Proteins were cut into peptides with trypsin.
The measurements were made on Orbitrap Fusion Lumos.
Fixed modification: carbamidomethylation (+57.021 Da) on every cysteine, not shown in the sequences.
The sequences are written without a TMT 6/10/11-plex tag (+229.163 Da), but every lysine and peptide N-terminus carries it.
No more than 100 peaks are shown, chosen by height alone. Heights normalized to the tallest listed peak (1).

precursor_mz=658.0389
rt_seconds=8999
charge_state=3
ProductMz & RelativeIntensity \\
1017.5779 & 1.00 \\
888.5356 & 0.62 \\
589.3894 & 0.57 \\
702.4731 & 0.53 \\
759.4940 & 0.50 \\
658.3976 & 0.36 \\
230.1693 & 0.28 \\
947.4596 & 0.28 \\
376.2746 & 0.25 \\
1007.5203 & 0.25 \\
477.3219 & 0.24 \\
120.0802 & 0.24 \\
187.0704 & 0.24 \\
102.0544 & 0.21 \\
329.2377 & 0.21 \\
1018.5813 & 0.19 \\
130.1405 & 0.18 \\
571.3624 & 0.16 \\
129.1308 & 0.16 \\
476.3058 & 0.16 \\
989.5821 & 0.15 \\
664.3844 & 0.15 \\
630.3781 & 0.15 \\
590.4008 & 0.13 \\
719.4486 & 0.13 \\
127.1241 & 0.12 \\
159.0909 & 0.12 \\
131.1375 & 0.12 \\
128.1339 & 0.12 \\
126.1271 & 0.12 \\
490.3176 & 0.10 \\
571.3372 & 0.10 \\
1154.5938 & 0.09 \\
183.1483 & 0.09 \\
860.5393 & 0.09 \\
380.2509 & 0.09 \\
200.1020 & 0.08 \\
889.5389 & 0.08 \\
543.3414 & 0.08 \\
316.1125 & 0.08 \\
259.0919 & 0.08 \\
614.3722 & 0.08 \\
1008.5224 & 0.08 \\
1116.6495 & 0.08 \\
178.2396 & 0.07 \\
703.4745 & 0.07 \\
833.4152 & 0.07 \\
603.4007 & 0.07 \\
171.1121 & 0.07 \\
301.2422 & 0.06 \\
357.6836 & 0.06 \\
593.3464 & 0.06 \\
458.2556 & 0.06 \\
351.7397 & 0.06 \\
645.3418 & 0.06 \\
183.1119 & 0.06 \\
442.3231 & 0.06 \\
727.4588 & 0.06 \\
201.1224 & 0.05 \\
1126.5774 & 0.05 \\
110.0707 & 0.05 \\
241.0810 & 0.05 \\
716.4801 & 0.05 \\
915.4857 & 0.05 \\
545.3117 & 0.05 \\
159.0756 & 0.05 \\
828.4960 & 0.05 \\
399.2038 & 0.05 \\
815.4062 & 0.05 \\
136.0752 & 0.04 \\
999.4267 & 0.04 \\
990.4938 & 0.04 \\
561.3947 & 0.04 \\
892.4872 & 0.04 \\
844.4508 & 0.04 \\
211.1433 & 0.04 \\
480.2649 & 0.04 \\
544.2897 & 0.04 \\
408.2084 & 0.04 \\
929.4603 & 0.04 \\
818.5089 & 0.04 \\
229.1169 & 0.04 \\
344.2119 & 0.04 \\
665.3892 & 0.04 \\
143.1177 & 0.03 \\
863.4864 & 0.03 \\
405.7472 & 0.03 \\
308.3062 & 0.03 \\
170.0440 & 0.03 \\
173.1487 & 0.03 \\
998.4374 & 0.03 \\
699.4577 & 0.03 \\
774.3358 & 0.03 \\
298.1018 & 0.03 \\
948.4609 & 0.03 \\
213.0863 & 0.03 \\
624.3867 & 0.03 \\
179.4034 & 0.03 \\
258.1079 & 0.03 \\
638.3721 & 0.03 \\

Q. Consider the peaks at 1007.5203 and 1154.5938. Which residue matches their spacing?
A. Gap 147.0735: phenylalanine (F), residue mass 147.0684.

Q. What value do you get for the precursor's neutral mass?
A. By the relation M = (m/z − 1.00728) × 3, M is 1971.095 Da.

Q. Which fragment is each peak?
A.
imm E	102.0544
imm F	120.0802
tag reporter	126.1271
tag reporter	127.1241
tag reporter	128.1339
tag reporter	129.1308
tag reporter	130.1405
tag reporter	131.1375
imm Y	136.0752
intact tag	230.1693
y1	376.2746
y2	477.3219
b2	480.2649
y3	590.4008
b3	593.3464
b4	664.3844
b4 isotope	665.3892
y4	719.4486
y5	818.5089
b6	892.4872
b7	1007.5203
b7 isotope	1008.5224
b8	1154.5938

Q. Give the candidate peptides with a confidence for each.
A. SYIALDDFVEITK - 99%

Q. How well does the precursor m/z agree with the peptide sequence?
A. The calculated m/z is 658.0396, so the error is -1.1 ppm.